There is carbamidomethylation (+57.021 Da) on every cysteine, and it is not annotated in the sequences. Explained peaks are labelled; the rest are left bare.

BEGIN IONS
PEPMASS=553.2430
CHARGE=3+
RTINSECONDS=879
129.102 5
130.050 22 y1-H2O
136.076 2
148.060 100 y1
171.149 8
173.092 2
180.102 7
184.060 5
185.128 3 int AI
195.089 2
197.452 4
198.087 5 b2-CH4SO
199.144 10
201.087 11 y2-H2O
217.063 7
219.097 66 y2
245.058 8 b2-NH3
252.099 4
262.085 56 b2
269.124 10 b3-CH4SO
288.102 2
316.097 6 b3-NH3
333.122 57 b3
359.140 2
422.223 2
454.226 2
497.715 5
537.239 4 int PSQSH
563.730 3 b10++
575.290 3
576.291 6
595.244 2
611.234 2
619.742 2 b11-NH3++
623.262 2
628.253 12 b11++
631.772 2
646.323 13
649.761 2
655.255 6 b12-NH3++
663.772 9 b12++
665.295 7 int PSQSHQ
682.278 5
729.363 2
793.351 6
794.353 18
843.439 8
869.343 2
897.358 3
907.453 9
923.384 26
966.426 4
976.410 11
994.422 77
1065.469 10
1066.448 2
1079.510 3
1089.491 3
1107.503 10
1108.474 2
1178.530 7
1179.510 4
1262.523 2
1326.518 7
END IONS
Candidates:
1) M(ox)NAPSQSHQEEAIAE, very high
Elemental formula: C66H104N20O28S
Cleavages seen: 7 of 14
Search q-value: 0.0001
Organism: Sordaria macrospora
Precursor neutral mass: 1656.707 Da

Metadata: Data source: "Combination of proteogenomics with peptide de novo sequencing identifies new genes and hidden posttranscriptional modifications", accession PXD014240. The sample was taken from Sordaria macrospora. For digestion, trypsin was used.